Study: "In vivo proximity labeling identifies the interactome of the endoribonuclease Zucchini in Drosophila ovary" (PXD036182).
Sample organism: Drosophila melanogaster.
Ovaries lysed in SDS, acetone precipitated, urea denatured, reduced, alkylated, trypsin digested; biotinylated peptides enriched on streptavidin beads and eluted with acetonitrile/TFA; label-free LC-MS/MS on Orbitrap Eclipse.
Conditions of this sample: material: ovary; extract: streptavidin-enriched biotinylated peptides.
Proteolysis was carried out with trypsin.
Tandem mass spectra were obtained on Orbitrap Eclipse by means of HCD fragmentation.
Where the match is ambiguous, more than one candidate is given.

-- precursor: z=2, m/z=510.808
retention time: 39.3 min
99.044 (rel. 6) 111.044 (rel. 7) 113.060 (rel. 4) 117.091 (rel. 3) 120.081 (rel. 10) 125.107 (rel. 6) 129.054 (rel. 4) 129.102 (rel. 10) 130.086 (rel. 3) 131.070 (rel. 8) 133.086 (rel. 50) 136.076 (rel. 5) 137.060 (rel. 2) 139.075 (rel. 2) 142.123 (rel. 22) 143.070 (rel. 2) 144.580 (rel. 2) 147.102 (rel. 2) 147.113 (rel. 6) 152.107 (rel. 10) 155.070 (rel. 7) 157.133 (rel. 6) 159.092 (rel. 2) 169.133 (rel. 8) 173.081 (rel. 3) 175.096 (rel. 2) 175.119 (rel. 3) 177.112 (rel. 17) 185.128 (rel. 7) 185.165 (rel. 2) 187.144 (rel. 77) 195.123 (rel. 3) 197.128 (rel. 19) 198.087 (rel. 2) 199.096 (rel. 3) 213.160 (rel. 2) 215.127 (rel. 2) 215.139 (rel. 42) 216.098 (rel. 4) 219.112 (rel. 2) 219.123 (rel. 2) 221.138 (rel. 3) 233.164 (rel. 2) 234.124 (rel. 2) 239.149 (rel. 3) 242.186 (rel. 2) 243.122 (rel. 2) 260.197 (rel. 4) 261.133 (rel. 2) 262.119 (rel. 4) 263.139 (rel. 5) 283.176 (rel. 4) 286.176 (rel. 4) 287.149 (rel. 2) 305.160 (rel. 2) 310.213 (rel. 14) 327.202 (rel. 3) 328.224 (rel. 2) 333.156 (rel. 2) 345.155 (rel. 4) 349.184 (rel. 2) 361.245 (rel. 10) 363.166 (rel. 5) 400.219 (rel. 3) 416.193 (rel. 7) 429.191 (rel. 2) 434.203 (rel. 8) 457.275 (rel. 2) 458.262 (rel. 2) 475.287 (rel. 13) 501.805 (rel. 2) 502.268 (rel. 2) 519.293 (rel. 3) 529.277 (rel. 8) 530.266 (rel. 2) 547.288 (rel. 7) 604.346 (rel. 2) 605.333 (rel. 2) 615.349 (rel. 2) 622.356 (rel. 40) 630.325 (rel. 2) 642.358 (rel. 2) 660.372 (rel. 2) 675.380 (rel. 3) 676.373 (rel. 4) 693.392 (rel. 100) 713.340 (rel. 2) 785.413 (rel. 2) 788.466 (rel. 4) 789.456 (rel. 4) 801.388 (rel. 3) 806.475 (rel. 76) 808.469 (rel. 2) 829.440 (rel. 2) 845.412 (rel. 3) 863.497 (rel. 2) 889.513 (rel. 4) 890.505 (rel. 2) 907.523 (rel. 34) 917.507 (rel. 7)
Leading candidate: LTIAFNTLK, confident
Mods: none; Bond coverage: 8 of 8; Measured neutral mass: 1019.601 Da; Order not shown by the fragments: none
Interpreted peaks: imm. F at 120.08; y1-H2O at 129.10; y1-NH3 at 130.09; y1 at 147.11; int(IA-CO) at 157.13; int(IA) at 185.13; a2 at 187.14; b2-H2O at 197.13; int(NT-H2O) at 198.09; b2 at 215.14; int(NT) at 216.10; int(AF) at 219.11; int(FN-CO) at 234.12; y2-H2O at 242.19; y2 at 260.20; int(FN) at 262.12; int(TIA) at 286.18; b3-H2O at 310.21; b3 at 328.22; int(AFN) at 333.16; int(FNT-H2O) at 345.16; y3 at 361.25; int(FNT) at 363.17; int(AFNT) at 434.20; y4-H2O at 457.28; y4-NH3 at 458.26; y4 at 475.29; precursor-H2O(2+) at 501.81; y5-H2O at 604.35; y5-NH3 at 605.33; y5 at 622.36; b6-H2O at 642.36; b6 at 660.37; y6-H2O at 675.38; y6-NH3 at 676.37; y6 at 693.39; y7-H2O at 788.47; y7-NH3 at 789.46; y7 at 806.48; y8-H2O at 889.51; y8-NH3 at 890.51; y8 at 907.52